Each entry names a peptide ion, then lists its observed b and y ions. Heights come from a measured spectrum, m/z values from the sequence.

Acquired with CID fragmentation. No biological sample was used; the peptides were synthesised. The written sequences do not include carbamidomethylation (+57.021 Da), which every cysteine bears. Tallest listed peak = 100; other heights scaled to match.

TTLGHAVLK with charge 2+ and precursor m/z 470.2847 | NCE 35
147.113 9 y1
203.103 25 b2
260.197 11 y2
284.184 5 y5++
291.156 1 b6++
312.695 2 y6++
316.187 1 b3
340.690 1 b7++
359.265 6 y3
369.237 100 y7++
373.208 3 b4
397.232 1 b8++
419.761 25 y8++
430.302 18 y4
510.267 6 b5
567.361 18 y5
581.304 6 b6
624.383 81 y6
680.373 16 b7
737.467 100 y7
793.457 27 b8
838.515 2 y8

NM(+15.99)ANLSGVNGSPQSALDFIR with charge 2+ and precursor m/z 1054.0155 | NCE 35
333.123 3 b3
435.271 24 y3
447.166 11 b4
550.298 32 y4
560.250 21 b5
567.301 12 y10++
647.282 11 b6
663.382 38 y5
702.367 4 y13++
704.303 7 b7
730.878 2 y14++
734.420 20 y6
774.394 3 y15++
803.372 24 b8
821.452 31 y7
830.936 7 y16++
887.958 6 y17++
917.415 20 b9
923.476 36 y18++
949.510 8 y8
974.436 14 b10
1046.563 81 y9
1061.468 5 b11
1133.595 28 y10
1158.521 2 b12
1190.616 67 y11
1286.579 17 b13
1304.659 100 y12
1373.611 6 b14
1403.728 13 y13
1444.649 14 b15
1460.749 53 y14
1547.781 52 y15
1557.733 8 b16
1660.865 10 y16
1672.760 11 b17
1774.908 6 y17
1819.828 2 b18
1845.945 6 y18
1932.912 10 b19
1992.981 1 y19

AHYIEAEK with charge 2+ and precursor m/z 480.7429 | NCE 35
147.113 2 y1
209.103 43 b2
243.129 1 b4++
276.155 1 y2
295.163 1 y5++
307.650 1 b5++
343.169 1 b6++
347.193 10 y3
372.167 27 b3
376.695 1 y6++
407.690 1 b7++
445.224 45 y7++
476.235 1 y4
485.251 1 b4
589.319 37 y5
614.293 8 b5
685.330 3 b6
752.383 100 y6
814.373 11 b7
889.441 1 y7

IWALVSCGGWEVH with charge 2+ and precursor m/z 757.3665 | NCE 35
255.145 3 y2
300.171 14 b2
371.208 26 b3
384.188 13 y3
422.674 1 y7++
466.190 1 y8++
484.292 13 b4
515.724 1 y9++
570.267 10 y4
572.266 2 y10++
583.360 30 b5
607.785 3 y11++
627.289 8 y5
670.392 6 b6
684.310 23 y6
700.824 5 y12++
830.423 8 b7
844.341 25 y7
887.444 4 b8
931.373 100 y8
944.466 7 b9
1030.441 41 y9
1130.545 19 b10
1143.525 17 y10
1214.562 28 y11
1259.588 3 b11
1358.656 5 b12
1400.642 1 y12

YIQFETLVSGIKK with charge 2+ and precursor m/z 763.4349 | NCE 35
275.208 9 y2
277.155 16 b2
316.211 1 y6++
388.292 5 y3
405.213 28 b3
423.276 2 y8++
445.313 13 y4
532.345 46 y5
552.282 10 b4
561.332 5 y10++
625.361 75 y11++
631.414 39 y6
681.903 23 y12++
690.382 3 b12++
744.498 28 y7
782.372 5 b6
845.545 56 y8
895.456 9 b7
974.588 61 y9
994.524 11 b8
1081.556 4 b9
1121.656 100 y10
1138.578 4 b10
1249.715 58 y11
1251.662 9 b11
1362.799 1 y12
1379.757 5 b12

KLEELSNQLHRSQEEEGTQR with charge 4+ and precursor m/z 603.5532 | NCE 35
175.119 1 y1
231.127 1 y4++
242.186 2 b2
250.639 1 b4++
303.178 1 y2
360.170 1 y6++
371.229 2 b3
404.225 2 y3
407.194 3 y10+++
407.719 3 b7++
450.249 1 b11+++
452.880 6 y11+++
461.247 16 y4
471.748 4 b8++
479.260 3 b12+++
490.575 4 y12+++
500.271 4 b4
521.946 8 b13+++
528.290 4 b9++
532.236 3 y9++
533.261 3 y13+++
564.960 15 b14+++
571.275 20 y14+++
590.289 17 y5
607.974 2 b15+++
610.287 12 y10++
613.356 6 b5
637.980 7 y16+++
650.989 12 b16+++
669.996 12 b17+++
678.816 77 y11++
680.995 25 y17+++
700.388 7 b6
703.678 5 b18+++
718.386 40 b12++
719.332 14 y6
724.009 58 y18+++
735.358 36 y12++
746.365 8 b19+++
761.703 100 y19+++
782.416 8 b13++
799.388 9 y13++
814.430 4 b7
846.937 3 b14++
848.374 7 y7
856.409 6 y14++
899.925 8 y15++
942.489 9 b8
956.467 4 y16++
976.433 2 y8
1004.490 1 b17++
1020.988 5 y17++
1055.573 2 b9
1063.465 3 y9
1085.510 1 y18++
1142.052 1 y19++
1192.632 1 b10
1435.765 1 b12